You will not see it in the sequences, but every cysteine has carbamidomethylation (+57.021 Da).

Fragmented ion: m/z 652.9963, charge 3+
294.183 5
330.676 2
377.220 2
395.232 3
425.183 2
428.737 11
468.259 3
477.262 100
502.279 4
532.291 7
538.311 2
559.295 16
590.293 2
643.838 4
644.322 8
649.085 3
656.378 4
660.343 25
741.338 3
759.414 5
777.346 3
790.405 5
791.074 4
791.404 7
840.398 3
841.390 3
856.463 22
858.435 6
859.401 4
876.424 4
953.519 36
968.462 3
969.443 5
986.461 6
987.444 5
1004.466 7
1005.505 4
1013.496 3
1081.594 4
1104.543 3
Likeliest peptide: GSGSTATNTVQPPVTGGAAQR, 0.90
Modifications: none; Calculated monoisotopic mass: 1955.9661 Da; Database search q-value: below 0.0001; Precursor neutral mass: 1955.967 Da; Stretches of unproven order: G1-T9, G17-R21
Annotation: int(PPV) 294.183, y7^2 330.676, int(PPVT) 395.232, y9^2 428.737, y10-18^2 468.259, y10^2 477.262, y5 502.279, y11-18^2 532.291, y6 559.295, y7 660.343, y8 759.414, b9 777.346, y9 856.463, y10 953.519, b11-18 986.461, b11-17 987.444, b11 1004.466, y11 1081.594

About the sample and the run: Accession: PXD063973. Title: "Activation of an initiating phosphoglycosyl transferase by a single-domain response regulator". Sample from Myxococcus xanthus DK 1622. Experimental condition: strain: DK1622 background; material: cells. Digested with trypsin. Mass spectrometer Orbitrap Exploris 480, fragmentation HCD.